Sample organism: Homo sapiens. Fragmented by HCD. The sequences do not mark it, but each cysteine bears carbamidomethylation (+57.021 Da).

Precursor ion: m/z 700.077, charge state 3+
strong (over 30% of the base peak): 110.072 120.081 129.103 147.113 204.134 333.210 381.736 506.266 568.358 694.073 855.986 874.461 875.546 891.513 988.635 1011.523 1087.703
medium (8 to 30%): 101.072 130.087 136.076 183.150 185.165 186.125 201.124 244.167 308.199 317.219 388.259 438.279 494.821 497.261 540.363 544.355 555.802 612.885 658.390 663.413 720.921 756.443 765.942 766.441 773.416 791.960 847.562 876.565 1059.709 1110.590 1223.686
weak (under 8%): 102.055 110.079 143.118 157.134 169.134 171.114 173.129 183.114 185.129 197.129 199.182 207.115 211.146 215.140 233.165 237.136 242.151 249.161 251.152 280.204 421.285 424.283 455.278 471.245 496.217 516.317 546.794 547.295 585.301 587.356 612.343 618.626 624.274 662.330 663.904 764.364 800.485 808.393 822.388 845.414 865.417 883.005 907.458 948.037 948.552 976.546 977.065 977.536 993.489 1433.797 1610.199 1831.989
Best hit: RVAAGLPPILVHTDAAQALGK
Conf.: almost certain, 99%
Modifications: none
Formula: C94H160N28O26
Explained intensity: 83%
Backbone bonds with an ion: 16 of 20
Species: Homo sapiens
Neutral mass: 2097.209 Da
Stretches of unproven order: R1-G5
Peaks accounted for:
- Q immonium, 101.072
- H immonium, 110.072
- y1-H2O, 129.103
- y1-NH3, 130.087
- int(VA-CO), 143.118
- y1, 147.113
- int(AL-CO), 157.134
- int(VA), 171.114
- int(LP-CO), 183.150
- int(AL), 185.129
- y2-H2O, 186.125
- y2, 204.134
- int(LP), 211.146
- int(VH), 237.136
- int(VAA), 242.151
- int(LPP), 308.199
- y3, 317.219
- b7++, 333.210
- b8++, 381.736
- y4, 388.259
- int(LPPI), 421.285
- b9++, 438.279
- b5, 455.278
- b10++, 494.821
- y10-H2O++, 497.261
- y10++, 506.266
- y5, 516.317
- a6, 540.363
- b11++, 544.355
- y11-H2O++, 546.794
- y11-NH3++, 547.295
- y11++, 555.802
- b6, 568.358
- y6, 587.356
- y12++, 612.343
- b12++, 612.885
- y7, 658.390
- b13++, 663.413
- p-H2O+++, 694.073
- b14++, 720.921
- b15++, 756.443
- y15++, 765.942
- y15++ M+1, 766.441
- y8, 773.416
- b16++, 791.960
- b17++, 855.986
- y9, 874.461
- b9, 875.546
- b18-NH3++, 883.005
- b18++, 891.513
- b19++, 948.037
- b20++, 976.546
- b10, 988.635
- y10, 1011.523
- a11, 1059.709
- b11, 1087.703
- y11, 1110.590
- y12, 1223.686
- y14, 1433.797